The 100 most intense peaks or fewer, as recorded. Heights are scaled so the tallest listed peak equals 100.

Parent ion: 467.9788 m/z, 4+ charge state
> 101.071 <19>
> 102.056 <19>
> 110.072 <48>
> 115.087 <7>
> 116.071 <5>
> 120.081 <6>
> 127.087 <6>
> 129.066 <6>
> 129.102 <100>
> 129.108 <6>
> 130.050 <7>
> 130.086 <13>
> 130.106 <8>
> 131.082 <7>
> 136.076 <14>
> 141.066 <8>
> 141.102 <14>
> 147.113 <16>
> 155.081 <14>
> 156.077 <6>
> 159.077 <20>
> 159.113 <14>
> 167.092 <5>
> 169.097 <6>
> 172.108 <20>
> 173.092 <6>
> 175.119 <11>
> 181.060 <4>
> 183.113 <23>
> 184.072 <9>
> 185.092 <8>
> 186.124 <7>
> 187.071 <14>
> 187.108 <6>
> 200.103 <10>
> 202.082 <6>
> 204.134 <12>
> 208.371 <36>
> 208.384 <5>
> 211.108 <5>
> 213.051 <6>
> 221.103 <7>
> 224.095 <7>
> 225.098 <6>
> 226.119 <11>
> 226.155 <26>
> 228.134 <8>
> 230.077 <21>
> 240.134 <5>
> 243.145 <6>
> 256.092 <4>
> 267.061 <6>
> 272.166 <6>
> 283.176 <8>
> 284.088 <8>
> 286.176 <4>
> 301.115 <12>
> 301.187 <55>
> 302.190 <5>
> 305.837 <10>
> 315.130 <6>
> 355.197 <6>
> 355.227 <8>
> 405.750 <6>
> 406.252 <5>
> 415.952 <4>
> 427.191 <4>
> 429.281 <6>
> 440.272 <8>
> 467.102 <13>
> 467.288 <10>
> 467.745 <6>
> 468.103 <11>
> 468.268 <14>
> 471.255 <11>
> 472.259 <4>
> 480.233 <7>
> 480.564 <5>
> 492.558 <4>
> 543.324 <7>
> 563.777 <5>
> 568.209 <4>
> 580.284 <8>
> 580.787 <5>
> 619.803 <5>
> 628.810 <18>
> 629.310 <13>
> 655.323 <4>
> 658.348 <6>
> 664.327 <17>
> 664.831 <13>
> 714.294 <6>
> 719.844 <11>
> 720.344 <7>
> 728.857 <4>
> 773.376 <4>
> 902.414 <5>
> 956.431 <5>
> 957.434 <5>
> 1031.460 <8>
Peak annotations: y1 147.113, y2 204.134, y3 301.187, y4 429.281, y5 543.324, y5++ 272.166, y6 658.348, y7 773.376, y8 902.414, y9 1031.460, y10++ 580.284, y11++ 628.810, y12++ 664.327, b2 228.134, y1-H2O 129.102, y1-NH3 130.086, y2-H2O 186.124, y2-NH3 187.108, y3-H2O 283.176, y11-H2O++ 619.803, y12-H2O++ 655.323, y13-NH3++ 719.844, b2-NH3 211.108, int NDA 301.115, int DAQ 315.130, int PKE 355.197, int PKEEDN(+0.98) 714.294, imm Q 101.071, imm E 102.056, y3 M+1 302.190, y10++ M+1 580.787, y11++ M+1 629.310, y12++ M+1 664.831, y13-NH3++ M+1 720.344
Potential peptides:
  LNDAQAPKEEDN(+0.98)NKPGK | confident
Elemental formula: C77H125N23O31
Error: -2.7 ppm
Bonds covered: 13 of 16
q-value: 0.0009
Species: Staphylococcus aureus

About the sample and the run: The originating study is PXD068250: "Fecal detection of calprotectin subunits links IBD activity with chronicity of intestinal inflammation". Source species: Homo sapiens. Enzyme: trypsin. Acquisition details: instrument Orbitrap Eclipse, fragmentation HCD.